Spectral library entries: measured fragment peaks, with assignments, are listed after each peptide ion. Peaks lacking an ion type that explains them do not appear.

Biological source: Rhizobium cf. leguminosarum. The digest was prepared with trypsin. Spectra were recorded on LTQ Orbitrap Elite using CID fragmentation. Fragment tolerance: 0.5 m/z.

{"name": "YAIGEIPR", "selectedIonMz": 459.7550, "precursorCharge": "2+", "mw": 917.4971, "msms": [[174.85, 0.083, "y1"], [206.84, 0.450, "a2"], [234.86, 0.607, "b2"], [271.98, 0.146, "y2"], [342.48, 0.382, "y6 2+"], [347.99, 0.230, "b3"], [385.03, 0.139, "y3"], [405.01, 0.084, "b4"], [514.05, 0.146, "y4"], [515.16, 0.054, "y4 isotope"], [534.07, 0.065, "b5"], [571.17, 0.971, "y5"], [572.11, 0.278, "y5 isotope"], [619.18, 0.050, "a6"], [629.18, 0.037, "b6-H2O"], [647.20, 0.077, "b6"], [684.26, 1.000, "y6"], [685.26, 0.313, "y6 isotope"], [755.28, 0.066, "y7"]]}
ID confidence: confident